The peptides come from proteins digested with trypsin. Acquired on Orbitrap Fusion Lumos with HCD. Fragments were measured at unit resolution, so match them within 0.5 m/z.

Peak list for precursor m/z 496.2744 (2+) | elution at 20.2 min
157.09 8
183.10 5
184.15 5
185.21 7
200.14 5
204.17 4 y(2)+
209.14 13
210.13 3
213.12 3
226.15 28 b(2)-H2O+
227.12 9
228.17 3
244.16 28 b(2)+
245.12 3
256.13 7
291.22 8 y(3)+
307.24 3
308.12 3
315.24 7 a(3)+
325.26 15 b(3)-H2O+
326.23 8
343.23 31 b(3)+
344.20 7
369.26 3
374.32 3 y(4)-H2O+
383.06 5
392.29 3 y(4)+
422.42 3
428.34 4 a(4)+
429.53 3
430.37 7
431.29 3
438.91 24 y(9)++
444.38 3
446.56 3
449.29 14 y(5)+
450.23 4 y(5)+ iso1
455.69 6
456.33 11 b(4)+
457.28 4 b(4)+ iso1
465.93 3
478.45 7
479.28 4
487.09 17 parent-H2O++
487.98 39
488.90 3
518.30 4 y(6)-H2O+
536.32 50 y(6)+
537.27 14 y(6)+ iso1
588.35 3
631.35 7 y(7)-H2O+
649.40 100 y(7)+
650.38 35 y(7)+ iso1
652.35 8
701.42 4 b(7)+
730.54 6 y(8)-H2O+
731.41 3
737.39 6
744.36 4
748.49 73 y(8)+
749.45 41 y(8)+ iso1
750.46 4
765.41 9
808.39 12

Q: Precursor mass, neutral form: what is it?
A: Subtract 1.00728 from the m/z and multiply the result by 2: 990.534 Da.

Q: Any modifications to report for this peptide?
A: No modifications to list.

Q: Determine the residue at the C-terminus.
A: It is lysine (K).

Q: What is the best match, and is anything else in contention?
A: DKVISGTSGK
Confidence: 99%
Other candidates: nothing close

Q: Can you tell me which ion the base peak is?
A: That's y(7)+ at m/z 649.40, in other words the last 7 residues (ISGTSGK), charge 1+.

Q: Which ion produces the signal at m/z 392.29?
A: m/z 392.29 is y(4)+: the last 4 residues (TSGK), charge 1+.

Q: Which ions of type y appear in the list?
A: y2, y3, y4, y5, y6, y7, y8 and y9.